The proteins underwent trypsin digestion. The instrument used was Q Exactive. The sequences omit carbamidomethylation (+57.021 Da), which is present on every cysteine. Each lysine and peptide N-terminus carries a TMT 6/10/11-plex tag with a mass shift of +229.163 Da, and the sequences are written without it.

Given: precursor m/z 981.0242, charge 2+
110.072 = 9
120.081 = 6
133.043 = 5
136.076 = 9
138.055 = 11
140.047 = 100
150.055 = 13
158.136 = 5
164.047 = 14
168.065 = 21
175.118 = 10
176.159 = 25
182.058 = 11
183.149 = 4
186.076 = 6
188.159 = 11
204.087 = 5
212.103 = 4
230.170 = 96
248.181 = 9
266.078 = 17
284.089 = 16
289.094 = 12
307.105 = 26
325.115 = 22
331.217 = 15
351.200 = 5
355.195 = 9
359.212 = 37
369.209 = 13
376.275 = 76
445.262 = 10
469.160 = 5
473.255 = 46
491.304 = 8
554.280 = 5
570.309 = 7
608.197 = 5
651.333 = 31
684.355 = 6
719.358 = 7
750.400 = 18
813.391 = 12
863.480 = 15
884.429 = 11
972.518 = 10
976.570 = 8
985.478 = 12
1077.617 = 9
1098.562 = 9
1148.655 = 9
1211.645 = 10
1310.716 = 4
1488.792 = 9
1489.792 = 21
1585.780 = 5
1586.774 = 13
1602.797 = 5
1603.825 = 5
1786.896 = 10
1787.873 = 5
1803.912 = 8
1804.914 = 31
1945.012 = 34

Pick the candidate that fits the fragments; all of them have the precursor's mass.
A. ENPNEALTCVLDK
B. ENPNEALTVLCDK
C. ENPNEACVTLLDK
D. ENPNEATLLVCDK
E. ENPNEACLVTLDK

D.

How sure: 99%
Fragment assignments:
| m/z | ion |
|---|---|
| 133.04 | imm. C(cam) |
| 230.17 | intact tag |
| 331.22 | a1 |
| 359.21 | b1 |
| 376.28 | y1 |
| 445.26 | a2 |
| 473.26 | b2 |
| 491.30 | y2 |
| 570.31 | b3 |
| 651.33 | y3 |
| 684.36 | b4 |
| 750.40 | y4 |
| 813.39 | b5 |
| 863.48 | y5 |
| 884.43 | b6 |
| 972.52 | precursor-NH3++ |
| 976.57 | y6 |
| 985.48 | b7 |
| 1077.62 | y7 |
| 1098.56 | b8 |
| 1148.66 | y8 |
| 1211.65 | b9 |
| 1310.72 | b10 |
| 1488.79 | y11 |
| 1585.78 | b12 |